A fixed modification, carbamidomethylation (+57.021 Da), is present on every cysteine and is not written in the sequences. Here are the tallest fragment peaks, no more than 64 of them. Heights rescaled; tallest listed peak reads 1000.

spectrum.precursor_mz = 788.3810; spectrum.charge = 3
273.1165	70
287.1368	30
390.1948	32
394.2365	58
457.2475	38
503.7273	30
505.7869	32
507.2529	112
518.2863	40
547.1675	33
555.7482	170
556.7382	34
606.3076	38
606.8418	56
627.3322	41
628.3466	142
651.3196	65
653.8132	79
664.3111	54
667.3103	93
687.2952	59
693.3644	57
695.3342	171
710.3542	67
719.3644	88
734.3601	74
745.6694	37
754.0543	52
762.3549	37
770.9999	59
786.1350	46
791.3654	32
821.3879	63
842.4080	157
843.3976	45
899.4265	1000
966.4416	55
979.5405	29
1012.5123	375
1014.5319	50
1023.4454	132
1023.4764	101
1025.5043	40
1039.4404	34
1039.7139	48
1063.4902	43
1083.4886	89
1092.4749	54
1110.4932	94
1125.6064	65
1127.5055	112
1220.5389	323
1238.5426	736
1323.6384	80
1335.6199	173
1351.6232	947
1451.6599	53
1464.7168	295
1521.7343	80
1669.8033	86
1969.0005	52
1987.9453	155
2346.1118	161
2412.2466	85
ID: RVHEEEDAGSQLIGFYDEIR
Assignment confidence: 90%
Molecular formula: C102H155N29O36
Calculated monoisotopic mass: 2362.1190 Da
Intensity explained: 63%
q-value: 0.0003
Protein match: Inter-alpha-trypsin inhibitor heavy chain H5 (ITIH5, Q86UX2)
Location: 460-479
Taxon: Homo sapiens
Fragment annotation: 555.75 = b(10)(2+) | 627.33 = y(10)(2+) | 651.32 = b(5) | 667.31 = b(12)-H2O(2+) | 695.33 = y(5) | 762.35 = b(6)-H2O | 842.41 = y(6) | 899.43 = y(7) | 966.44 = b(8) | 1012.51 = y(8) | 1023.45 = b(9) | 1092.47 = b(10)-H2O | 1110.49 = b(10) | 1125.61 = y(9) | 1220.54 = b(11)-H2O | 1238.54 = b(11) | 1323.64 = y(11)-NH3 | 1351.62 = b(12) | 1464.72 = b(13) | 1521.73 = b(14)

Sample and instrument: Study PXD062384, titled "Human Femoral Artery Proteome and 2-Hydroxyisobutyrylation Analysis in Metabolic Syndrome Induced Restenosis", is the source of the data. The sample was obtained from Homo sapiens. Enzymatic digestion was performed using trypsin. Run on timsTOF Pro. Processing: isotope clusters collapsed and converted to charge 1; other peaks left as measured.